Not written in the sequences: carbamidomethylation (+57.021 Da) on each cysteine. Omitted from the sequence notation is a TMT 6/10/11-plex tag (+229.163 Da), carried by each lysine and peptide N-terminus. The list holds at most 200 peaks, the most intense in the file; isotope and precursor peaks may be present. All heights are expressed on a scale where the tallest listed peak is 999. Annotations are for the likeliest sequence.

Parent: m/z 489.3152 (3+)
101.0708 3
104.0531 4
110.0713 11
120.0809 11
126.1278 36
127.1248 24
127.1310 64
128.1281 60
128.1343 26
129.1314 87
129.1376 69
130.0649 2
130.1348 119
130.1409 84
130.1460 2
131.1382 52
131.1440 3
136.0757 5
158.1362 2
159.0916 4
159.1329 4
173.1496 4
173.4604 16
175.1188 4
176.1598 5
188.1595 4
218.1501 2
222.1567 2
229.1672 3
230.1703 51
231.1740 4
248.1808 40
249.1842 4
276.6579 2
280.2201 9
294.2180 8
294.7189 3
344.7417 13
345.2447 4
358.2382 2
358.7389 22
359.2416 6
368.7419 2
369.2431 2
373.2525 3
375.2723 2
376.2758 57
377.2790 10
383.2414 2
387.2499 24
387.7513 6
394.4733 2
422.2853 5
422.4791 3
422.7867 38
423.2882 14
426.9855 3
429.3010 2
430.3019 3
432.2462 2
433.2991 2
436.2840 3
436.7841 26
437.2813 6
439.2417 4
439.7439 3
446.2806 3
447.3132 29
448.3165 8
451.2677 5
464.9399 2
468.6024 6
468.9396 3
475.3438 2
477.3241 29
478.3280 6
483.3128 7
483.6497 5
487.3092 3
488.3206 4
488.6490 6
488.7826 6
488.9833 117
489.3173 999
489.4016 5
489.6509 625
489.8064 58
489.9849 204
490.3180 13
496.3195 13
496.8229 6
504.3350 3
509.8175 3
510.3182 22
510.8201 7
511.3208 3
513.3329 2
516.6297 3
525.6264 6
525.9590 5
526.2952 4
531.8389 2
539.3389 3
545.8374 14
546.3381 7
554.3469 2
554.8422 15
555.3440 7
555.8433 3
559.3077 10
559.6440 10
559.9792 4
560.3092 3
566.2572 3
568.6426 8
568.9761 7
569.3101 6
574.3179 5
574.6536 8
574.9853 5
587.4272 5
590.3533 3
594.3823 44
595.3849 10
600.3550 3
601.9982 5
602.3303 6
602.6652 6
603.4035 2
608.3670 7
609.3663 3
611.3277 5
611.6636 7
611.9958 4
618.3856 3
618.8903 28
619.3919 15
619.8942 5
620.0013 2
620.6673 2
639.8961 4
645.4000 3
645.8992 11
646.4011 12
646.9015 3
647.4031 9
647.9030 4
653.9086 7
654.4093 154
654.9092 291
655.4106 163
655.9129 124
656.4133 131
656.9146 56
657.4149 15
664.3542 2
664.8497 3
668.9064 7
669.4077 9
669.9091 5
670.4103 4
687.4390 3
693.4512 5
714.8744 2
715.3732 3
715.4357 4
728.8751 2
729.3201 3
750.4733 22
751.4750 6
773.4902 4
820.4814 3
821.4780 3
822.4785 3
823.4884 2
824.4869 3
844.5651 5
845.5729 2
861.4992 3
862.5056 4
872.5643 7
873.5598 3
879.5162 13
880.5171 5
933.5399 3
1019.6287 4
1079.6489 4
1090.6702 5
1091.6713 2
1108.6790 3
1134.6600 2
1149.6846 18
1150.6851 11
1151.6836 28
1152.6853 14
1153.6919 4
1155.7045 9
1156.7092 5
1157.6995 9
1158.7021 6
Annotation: 376.2758 y1 +K, 447.3132 y2 +A, 594.3823 y3 +F, 693.4512 y4 +V, 750.4733 y5 +G, 879.5162 y6 +E, 587.4272 b1 +K, 294.2180 b1++, 358.7389 b2++ +E, 773.4902 b3 +G, 387.2499 b3++, 872.5643 b4 +V, 436.7841 b4++, 1019.6287 b5 +F, 510.3182 b5++, 1090.6702 b6 +A, 545.8374 b6++, 429.3010 y2-H2O, 861.4992 y6-H2O, 844.5651 a4, 483.3128 parent-H2O+++, 489.3173 parent+++, 120.0809 imm F, 230.1703 cleaved tag, 126.1278 reporter, 127.1248 reporter, 127.1310 reporter, 128.1281 reporter, 128.1343 reporter, 129.1314 reporter, 129.1376 reporter, 130.1348 reporter, 130.1409 reporter, 130.1460 reporter, 131.1382 reporter, 131.1440 reporter, 231.1740 cleaved tag isotope, 294.7189 b1++ isotope, 359.2416 b2++ isotope, 377.2790 y1 isotope, 387.7513 b3++ isotope, 437.2813 b4++ isotope, 448.3165 y2 isotope, 483.6497 parent-H2O+++ isotope, 489.6509 parent+++ isotope, 489.9849 parent+++ 2nd isotope, 490.3180 parent+++ 3rd isotope, 510.8201 b5++ isotope, 511.3208 b5++ 2nd isotope, 546.3381 b6++ isotope, 595.3849 y3 isotope, 751.4750 y5 isotope, 845.5729 a4 isotope, 873.5598 b4 isotope, 880.5171 y6 isotope, 1091.6713 b6 isotope
Putative IDs:
1. KEGVFAK: 0.99
Monoisotopic mass: 1464.9273 Da | Intensity explained: 61% | From protein: Fatty acid synthase (FASN, P49327) | Protein positions: 667-673

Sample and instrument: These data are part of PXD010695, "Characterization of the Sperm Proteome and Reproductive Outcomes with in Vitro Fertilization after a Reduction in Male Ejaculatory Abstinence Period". The biological source of the sample is Homo sapiens. Conditions of this sample: material: sperm from semen; clinical group: normal. Proteolysis was carried out with trypsin. Measured on Orbitrap Fusion (HCD).